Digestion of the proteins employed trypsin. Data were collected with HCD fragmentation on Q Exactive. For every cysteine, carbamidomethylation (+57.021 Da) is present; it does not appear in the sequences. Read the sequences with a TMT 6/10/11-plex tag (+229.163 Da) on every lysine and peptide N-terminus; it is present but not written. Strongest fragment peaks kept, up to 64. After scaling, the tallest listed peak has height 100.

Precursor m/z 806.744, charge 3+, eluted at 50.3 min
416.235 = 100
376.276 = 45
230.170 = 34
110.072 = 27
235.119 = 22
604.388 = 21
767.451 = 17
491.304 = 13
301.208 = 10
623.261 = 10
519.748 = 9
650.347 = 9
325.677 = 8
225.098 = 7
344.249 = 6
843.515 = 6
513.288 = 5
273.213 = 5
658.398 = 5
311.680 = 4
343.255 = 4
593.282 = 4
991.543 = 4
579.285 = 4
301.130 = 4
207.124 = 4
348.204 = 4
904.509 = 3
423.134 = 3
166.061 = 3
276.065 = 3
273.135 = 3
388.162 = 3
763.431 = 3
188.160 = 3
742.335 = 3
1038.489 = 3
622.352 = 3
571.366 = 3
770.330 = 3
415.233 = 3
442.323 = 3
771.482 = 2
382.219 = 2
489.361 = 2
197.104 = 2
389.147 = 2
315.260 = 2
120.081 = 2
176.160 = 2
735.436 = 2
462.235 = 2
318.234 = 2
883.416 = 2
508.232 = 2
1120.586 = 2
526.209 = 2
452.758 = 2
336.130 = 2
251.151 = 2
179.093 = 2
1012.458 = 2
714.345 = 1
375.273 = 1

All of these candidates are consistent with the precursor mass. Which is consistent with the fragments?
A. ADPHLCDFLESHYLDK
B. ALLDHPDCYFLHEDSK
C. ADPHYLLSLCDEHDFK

A: ADPHLCDFLESHYLDK. Matched b and y ion counts: 20 for A, 4 for B and 6 for C.

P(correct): 99%
Peaks accounted for: 376.276 = y1 | 491.304 = y2 | 604.388 = y3 | 767.451 = y4 | 904.509 = y5 | 452.758 = y5²⁺ | 991.543 = y6 | 1120.586 = y7 | 301.208 = b1 | 416.235 = b2 | 513.288 = b3 | 650.347 = b4 | 325.677 = b4²⁺ | 763.431 = b5 | 382.219 = b5²⁺ | 462.235 = b6²⁺ | 1038.489 = b7 | 519.748 = b7²⁺ | 593.282 = b8²⁺ | 714.345 = b10²⁺ | 273.213 = a1 | 622.352 = a4 | 735.436 = a5 | 197.104 = internal SH-CO | 207.124 = internal PH-CO | 225.098 = internal SH | 235.119 = internal PH | 251.151 = internal HL | 273.135 = internal HY-CO | 276.065 = internal CD | 301.130 = internal HY | 348.204 = internal PHL | 388.162 = internal SHY | 389.147 = internal LCD | 423.134 = internal CDF | 508.232 = internal PHLC | 526.209 = internal HLCD | 623.261 = internal PHLCD | 770.330 = internal PHLCDF | 110.072 = Imm-H | 120.081 = Imm-F | 230.170 = whole tag
Probable co-eluting peptide: LVESLPQEIK (2+, m/z 807.50): 442.323 = b2 | 489.361 = y2 | 571.366 = b3 | 658.398 = b4 | 771.482 = b5 | 843.515 = y5